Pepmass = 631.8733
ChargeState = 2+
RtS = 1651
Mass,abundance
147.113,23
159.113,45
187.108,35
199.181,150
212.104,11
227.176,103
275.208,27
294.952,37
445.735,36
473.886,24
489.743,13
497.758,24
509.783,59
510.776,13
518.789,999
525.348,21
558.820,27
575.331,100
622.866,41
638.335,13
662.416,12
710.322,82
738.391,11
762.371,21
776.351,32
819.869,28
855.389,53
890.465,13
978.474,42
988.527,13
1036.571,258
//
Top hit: ILPNYHHLKK, probability 99%
Modifications: none
Molecular formula: C60H95N17O13
Calculated monoisotopic mass: 1261.7295 Da
Precursor error: +2.0 ppm
Explained intensity: 77%
Backbone bonds with an ion: 6 of 9
From protein: Dynactin subunit 6 (DCTN6, O00399)
Protein's organism: Homo sapiens
Measured neutral mass: 1261.732 Da
Order not shown by the fragments: P3-Y5, H7-L8
Peak annotations: y1 (147.113) | a2 (199.181) | int PN (212.104) | b2 (227.176) | y2 (275.208) | y8^2 (518.789) | y4 (525.348) | b9^2 (558.820) | y9^2 (575.331) | p-18^2 (622.866) | y5 (662.416) | b6 (738.391) | int PNYHHL (762.371) | b8 (988.527) | y8 (1036.571)

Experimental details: The sample comes from Homo sapiens. The peptides come from proteins digested with trypsin. Dissociation method: HCD.